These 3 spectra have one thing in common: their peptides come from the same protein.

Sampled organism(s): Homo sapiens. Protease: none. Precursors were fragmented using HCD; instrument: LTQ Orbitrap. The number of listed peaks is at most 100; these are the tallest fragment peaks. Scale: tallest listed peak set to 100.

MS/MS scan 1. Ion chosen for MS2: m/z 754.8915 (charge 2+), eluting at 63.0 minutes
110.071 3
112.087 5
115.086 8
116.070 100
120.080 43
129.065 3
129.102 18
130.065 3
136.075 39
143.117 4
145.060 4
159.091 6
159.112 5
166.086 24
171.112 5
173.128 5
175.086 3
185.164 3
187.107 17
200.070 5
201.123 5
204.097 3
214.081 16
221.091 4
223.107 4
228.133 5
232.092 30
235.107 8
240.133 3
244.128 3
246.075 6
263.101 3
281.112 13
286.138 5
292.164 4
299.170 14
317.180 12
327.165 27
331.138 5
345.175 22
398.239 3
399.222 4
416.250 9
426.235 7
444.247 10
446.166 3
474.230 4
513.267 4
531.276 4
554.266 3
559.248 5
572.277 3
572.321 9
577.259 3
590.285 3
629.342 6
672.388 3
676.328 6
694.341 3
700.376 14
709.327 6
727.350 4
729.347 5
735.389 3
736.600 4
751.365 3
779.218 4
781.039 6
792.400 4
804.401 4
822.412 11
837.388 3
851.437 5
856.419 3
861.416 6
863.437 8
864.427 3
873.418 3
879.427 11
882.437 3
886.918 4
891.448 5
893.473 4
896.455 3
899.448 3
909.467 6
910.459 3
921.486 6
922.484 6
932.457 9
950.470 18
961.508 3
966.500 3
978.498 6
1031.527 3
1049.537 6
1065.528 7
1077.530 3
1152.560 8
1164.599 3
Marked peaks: y1 = 116.070, y2 = 187.107, y3 = 244.128, y9 = 978.498, y10 = 1065.528, y11 = 1164.599, b2 = 145.060, b3 = 232.092, b4 = 345.175, b5 = 444.247, b6 = 531.276, b7 = 694.341, b9 = 909.467, b11 = 1152.560, y8-H2O²⁺ = 399.222, b3-H2O = 214.081, b4-H2O = 327.165, b5-H2O = 426.235, b6-H2O = 513.267, b7-H2O = 676.328, b9-H2O = 891.448, b10-H2O = 1077.530, a3 = 204.097, a4 = 317.180, a5 = 416.250, int. GA = 129.065, int. GI-CO = 143.117, int. GI = 171.112, int. SL-CO = 173.128, int. SL = 201.123, int. GIG = 228.133, int. YK = 292.164, int. GIGA = 299.170, int. SWG = 331.138, Imm-Y = 136.075, Imm-W = 159.091
Shortlist:
  SGSLVSYKSWGIGAP (99%)

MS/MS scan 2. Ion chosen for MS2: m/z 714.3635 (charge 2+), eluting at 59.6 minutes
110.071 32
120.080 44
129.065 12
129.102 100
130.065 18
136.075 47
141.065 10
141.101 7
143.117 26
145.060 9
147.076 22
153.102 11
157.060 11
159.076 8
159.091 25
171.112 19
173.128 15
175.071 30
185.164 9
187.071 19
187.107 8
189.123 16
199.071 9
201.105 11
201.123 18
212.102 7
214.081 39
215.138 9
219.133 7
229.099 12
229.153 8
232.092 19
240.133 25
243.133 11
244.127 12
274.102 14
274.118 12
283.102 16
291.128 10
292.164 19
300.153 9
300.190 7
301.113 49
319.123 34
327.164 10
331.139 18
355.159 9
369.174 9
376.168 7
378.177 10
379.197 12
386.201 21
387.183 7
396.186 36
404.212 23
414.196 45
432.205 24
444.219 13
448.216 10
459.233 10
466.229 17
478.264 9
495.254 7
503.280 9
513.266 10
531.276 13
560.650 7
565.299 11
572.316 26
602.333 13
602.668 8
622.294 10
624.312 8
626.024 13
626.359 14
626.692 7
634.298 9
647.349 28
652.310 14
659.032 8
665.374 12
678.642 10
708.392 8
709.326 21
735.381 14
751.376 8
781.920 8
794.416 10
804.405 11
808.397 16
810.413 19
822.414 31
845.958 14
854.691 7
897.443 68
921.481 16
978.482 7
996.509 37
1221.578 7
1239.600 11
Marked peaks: y2 = 189.123, y6 = 647.349, y7 = 810.413, y8 = 897.443, b2 = 175.071, b3 = 232.092, b4 = 319.123, b5 = 432.205, b6 = 531.276, b12 = 1239.600, y2-H2O = 171.112, b2-H2O = 157.060, b3-H2O = 214.081, b4-H2O = 301.113, b5-H2O = 414.196, b6-H2O = 513.266, b10-H2O = 978.482, b12-H2O = 1221.578, a2 = 147.076, a4 = 291.128, a5 = 404.212, a6 = 503.280, int. SLV = 300.190, int. SWG = 331.139, int. SYK = 379.197, int. SWGI = 444.219, int. KSWG = 459.233, int. SYKS = 466.229, int. VSYK = 478.264, Imm-Y = 136.075, Imm-W = 159.091
Shortlist:
  SSGSLVSYKSWGIG (99%)

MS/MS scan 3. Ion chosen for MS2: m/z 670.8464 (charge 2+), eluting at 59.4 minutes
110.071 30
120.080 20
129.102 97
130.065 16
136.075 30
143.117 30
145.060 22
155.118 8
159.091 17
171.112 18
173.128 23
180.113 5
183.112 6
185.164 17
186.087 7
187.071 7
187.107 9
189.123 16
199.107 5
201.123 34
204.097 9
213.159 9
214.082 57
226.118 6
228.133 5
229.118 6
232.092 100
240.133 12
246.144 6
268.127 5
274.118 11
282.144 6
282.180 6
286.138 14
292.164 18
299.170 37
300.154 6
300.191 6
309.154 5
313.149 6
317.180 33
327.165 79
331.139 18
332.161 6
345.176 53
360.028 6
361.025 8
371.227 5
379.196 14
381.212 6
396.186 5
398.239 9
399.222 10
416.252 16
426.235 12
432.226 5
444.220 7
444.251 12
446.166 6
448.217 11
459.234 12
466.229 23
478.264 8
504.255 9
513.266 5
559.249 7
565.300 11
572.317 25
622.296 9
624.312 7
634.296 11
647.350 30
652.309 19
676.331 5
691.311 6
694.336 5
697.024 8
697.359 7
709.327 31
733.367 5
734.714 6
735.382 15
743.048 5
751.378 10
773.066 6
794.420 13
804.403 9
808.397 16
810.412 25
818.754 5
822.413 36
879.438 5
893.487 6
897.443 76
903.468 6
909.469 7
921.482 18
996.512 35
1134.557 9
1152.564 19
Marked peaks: y2 = 189.123, y3 = 246.144, y4 = 432.226, y6 = 647.350, y7 = 810.412, y8 = 897.443, y9 = 996.512, b2 = 145.060, b3 = 232.092, b4 = 345.176, b7 = 694.336, b9 = 909.469, b11 = 1152.564, y2-H2O = 171.112, y3-H2O = 228.133, y8-H2O = 879.438, b3-H2O = 214.082, b4-H2O = 327.165, b5-H2O = 426.235, b6-H2O = 513.266, b7-H2O = 676.331, b11-H2O = 1134.557, a3 = 204.097, a4 = 317.180, int. SLV-H2O = 282.180, int. SLV = 300.191, int. SWG = 331.139, int. SYK = 379.196, int. SWGI = 444.220, int. KSWG = 459.234, int. SYKS = 466.229, int. VSYK = 478.264, Imm-Y = 136.075, Imm-W = 159.091
Shortlist:
  SGSLVSYKSWGIG (99%)

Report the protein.
Lithostathine-1-alpha (REG1A, P05451).

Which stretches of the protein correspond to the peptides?
SSGSLVSYKSWGIG (114-127), SGSLVSYKSWGIG (115-127), SGSLVSYKSWGIGAP (115-129).

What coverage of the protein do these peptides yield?
Covered: 16 of 166 residues = 10%.